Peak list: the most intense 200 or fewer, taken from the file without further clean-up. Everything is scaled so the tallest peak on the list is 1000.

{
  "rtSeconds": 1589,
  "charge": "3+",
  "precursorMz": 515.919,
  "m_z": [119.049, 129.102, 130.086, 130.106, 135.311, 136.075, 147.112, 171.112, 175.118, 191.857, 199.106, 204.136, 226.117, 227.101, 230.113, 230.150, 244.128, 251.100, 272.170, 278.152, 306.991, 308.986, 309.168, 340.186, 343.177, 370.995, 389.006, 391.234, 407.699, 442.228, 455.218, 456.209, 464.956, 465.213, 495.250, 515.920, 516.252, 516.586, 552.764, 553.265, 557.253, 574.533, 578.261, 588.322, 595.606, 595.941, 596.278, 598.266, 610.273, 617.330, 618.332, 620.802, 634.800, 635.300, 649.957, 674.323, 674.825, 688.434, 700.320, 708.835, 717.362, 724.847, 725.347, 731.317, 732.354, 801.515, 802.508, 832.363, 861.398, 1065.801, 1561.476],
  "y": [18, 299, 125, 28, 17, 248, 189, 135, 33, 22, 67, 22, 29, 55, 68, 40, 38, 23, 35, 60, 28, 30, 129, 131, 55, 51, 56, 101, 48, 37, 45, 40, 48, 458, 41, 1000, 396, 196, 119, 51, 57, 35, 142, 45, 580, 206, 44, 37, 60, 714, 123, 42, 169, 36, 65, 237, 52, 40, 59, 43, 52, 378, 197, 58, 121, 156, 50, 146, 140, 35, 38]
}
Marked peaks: 147.112 y1 +K, 278.152 y2 +M, 391.234 y3 +L, 617.330 y5 +PE, 309.168 y5++, 732.354 y6 +D, 861.398 y7 +E, 495.250 y8++ +K, 552.764 y9++ +D, 610.273 y10++ +D, 674.323 y11++ +K, 724.847 y12++ +T, 199.106 b2 +PT, 442.228 b4 +KD, 557.253 b5 +D, 343.177 b6++ +K, 407.699 b7++ +E, 465.213 b8++ +D, 578.261 b10++ +PE, 634.800 b11++ +L, 700.320 b12++ +M, 129.102 y1-H2O, 130.086 y1-NH3, 456.209 b8-H2O++, 171.112 a2, 515.920 p+++, 227.101 PE internal, 230.150 TK internal, 244.128 KD internal, 340.186 PEL internal, 130.106 y1-H2O isotope, 516.252 p+++ isotope, 516.586 p+++ 2nd isotope, 553.265 y9++ isotope, 618.332 y5 isotope, 635.300 b11++ isotope, 674.825 y11++ isotope, 725.347 y12++ isotope
Peptide: PTKDDKEDPELMK [99%]
Elemental formula: C65H108N16O25S | Theoretical neutral mass: 1544.7392 Da | Explained intensity: 72% | Neutral mass: 1544.735 Da | Order not shown by the fragments: P9-E10

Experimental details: The sample analysed here came from Homo sapiens. Fragmentation used: HCD.